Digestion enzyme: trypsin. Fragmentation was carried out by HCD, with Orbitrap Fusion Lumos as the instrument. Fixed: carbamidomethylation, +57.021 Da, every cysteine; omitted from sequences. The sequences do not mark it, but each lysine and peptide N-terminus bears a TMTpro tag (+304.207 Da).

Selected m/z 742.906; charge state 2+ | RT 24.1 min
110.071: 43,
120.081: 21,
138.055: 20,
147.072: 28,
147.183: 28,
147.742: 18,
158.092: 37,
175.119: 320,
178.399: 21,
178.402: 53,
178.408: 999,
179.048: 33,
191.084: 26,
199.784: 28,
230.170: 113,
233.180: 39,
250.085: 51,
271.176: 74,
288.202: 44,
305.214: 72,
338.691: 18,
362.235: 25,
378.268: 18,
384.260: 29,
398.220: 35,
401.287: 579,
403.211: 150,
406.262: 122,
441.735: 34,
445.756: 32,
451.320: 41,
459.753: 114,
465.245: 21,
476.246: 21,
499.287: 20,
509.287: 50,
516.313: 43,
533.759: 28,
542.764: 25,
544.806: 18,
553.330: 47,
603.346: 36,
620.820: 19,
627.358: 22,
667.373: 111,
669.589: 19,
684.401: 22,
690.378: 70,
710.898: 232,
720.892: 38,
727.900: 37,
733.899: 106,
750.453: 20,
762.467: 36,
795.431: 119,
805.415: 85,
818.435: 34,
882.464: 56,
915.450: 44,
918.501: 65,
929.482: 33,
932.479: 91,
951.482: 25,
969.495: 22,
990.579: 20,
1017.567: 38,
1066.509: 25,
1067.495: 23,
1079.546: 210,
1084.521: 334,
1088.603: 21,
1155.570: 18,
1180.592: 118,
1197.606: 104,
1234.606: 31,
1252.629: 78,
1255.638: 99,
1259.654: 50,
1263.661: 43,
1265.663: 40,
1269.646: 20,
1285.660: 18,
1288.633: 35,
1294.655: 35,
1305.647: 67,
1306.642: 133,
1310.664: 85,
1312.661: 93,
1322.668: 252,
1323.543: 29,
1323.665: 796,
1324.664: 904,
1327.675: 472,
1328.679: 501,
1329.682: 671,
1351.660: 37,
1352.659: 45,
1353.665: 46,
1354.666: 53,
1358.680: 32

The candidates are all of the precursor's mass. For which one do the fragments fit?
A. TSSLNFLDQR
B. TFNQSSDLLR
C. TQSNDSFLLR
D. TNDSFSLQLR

Choose B, TFNQSSDLLR.

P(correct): 99%
Peak identities:
120.081	Imm-F
158.092	y1-NH3
175.119	y1
271.176	y2-NH3
288.202	y2
305.214	tag ion
378.268	a1
384.260	y3-NH3
401.287	y3
406.262	b1
499.287	y4-NH3
516.313	y4
553.330	b2
603.346	y5
667.373	b3
690.378	y6
733.899	parent-H2O++
795.431	b4
818.435	y7
882.464	b5
915.450	y8-NH3
932.479	y8
951.482	b6-H2O
969.495	b6
1066.509	b7-H2O
1067.495	b7-NH3
1079.546	y9
1084.521	b7
1197.606	b8